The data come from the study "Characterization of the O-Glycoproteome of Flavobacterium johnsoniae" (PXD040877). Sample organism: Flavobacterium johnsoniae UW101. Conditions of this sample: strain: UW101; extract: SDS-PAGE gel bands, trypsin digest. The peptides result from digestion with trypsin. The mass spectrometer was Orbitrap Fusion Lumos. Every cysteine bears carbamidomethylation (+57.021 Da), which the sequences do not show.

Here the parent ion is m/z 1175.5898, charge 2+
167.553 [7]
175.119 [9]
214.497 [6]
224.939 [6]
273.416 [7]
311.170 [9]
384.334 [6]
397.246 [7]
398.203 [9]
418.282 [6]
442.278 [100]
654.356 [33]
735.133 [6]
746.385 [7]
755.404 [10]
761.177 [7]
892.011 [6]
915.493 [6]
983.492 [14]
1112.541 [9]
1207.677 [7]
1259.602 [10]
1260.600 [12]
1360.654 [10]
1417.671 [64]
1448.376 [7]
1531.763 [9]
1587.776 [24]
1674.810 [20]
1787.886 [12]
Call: GLFSSALSGIGTFENNTPDGPIR (confident, 99%)
Elemental formula: C103H160N28O35 | Theoretical neutral mass: 2349.1601 Da | Mass error: +2.1 ppm | Intensity explained: 75% | Cleavages seen: 12 of 22 | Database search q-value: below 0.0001 | Source protein: Periplasmic ligand-binding sensor protein (Fjoh_0707, A5FM32) | Species: Flavobacterium johnsoniae | Residues whose order the peaks leave open: G1-A6, G9-I10, P18-D19, G20-I22
Annotation:
- 175.119: y(1)
- 442.278: y(4)
- 654.356: y(6)
- 755.404: y(7)
- 915.493: b(10)-H2O
- 983.492: y(9)
- 1112.541: y(10)
- 1259.602: y(11)
- 1260.600: y(11)+i
- 1360.654: y(12)
- 1417.671: y(13)
- 1587.776: y(15)
- 1674.810: y(16)
- 1787.886: y(17)